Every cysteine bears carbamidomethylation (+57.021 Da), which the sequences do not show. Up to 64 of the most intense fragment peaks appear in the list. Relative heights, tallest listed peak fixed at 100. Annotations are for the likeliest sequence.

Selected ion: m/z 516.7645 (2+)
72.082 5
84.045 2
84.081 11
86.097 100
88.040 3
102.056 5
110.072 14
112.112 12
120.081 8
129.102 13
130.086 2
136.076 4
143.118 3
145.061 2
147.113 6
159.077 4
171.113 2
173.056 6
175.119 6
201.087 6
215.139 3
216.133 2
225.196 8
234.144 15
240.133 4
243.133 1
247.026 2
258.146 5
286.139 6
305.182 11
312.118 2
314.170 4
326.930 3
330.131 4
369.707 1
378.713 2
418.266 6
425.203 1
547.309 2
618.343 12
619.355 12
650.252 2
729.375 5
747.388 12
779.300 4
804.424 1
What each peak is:
84.045	E-H2O immonium
84.081	K-NH3 immonium
86.097	L/I immonium
88.040	a1
102.056	E immonium
129.102	y1-H2O
130.086	y1-NH3
143.118	int. GL-CO
145.061	a2
147.113	y1
159.077	int. AS
171.113	int. GL
173.056	b2
201.087	int. EA
215.139	int. LE-CO
216.133	y2-H2O
234.144	y2
243.133	int. LE
258.146	a3
286.139	b3
305.182	y3
312.118	int. EAE-H2O
314.170	int. LEA
330.131	int. EAE
418.266	y4
547.309	y5
618.343	y6
729.375	y7-H2O
747.388	y7
Suggested sequence: DGLEAELASK
Estimated confidence: 0.99
Mods: none; Calculated monoisotopic mass: 1031.5135 Da; Bonds covered: 8 of 9; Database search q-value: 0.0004; Order taken from the database: D1-G2

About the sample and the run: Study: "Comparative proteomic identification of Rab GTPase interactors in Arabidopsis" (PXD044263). The analysed material came from Arabidopsis thaliana. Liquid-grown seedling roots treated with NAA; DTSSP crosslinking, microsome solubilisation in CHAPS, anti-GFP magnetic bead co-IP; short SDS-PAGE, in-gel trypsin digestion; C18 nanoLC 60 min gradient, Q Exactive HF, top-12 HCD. Sample details: strain: Col-0; material: roots; treatment: naphthyl acetic acid; dose: 5 µM; time: 3 days after treatment (17 days growth); medium: 0.3x Murashige and Skoog, 1% sucrose, liquid; extract: anti-GFP co-immunoprecipitation of crosslinked microsomes. Digestion: trypsin.